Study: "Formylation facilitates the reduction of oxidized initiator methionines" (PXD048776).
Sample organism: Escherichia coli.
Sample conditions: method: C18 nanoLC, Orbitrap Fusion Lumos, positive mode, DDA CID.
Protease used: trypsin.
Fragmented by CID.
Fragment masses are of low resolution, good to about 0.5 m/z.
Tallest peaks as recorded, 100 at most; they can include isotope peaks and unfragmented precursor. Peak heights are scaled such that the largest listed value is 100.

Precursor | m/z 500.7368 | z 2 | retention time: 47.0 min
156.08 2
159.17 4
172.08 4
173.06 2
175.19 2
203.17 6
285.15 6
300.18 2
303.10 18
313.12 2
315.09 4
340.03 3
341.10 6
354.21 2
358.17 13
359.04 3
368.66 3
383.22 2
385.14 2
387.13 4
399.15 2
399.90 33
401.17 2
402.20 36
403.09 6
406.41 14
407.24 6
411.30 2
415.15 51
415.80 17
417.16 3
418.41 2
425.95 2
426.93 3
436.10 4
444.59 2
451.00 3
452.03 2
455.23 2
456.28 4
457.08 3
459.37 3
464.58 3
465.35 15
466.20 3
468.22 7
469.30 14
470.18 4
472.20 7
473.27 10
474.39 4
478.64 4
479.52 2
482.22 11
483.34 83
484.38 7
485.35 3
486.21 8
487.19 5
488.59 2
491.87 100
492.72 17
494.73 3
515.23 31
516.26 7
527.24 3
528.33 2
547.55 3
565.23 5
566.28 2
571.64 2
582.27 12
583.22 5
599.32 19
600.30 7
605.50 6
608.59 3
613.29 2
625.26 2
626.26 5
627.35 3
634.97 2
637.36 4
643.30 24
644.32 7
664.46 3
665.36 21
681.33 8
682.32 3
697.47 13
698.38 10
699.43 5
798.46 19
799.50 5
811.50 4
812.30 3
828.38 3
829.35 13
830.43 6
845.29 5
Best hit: GNWQLVM[Oxidation]H, 0.99
Mass error: -0.6 ppm; Explained intensity: 49%; Bonds covered: 6 of 7; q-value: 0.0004; From protein: Trehalose-6-phosphate hydrolase (treC, P28904); Location: 519-526; Peptide ends: one end was not made by the enzyme; Order not shown by the fragments: G1-N2
Peak assignments: y1 = 156.08 | y2 = 303.10 | y3 = 402.20 | y4 = 515.23 | y5 = 643.30 | y6 = 829.35 | y6++ = 415.15 | b2 = 172.08 | b3 = 358.17 | b4 = 486.21 | b5 = 599.32 | b6 = 698.38 | y2-H2O = 285.15 | y5-NH3 = 626.26 | b3-NH3 = 341.10 | b4-H2O = 468.22 | b5-NH3 = 582.27 | b6-NH3 = 681.33 | b7-NH3 = 828.38 | parent-H2O++ = 491.87 | imm. W = 159.17 | b3 13C = 359.04 | y3 13C = 403.09 | y4 13C = 516.26 | b5-NH3 13C = 583.22 | b5 13C = 600.30 | y5 13C = 644.32 | b6-NH3 13C = 682.32 | b6 13C = 699.43 | y6 13C = 830.43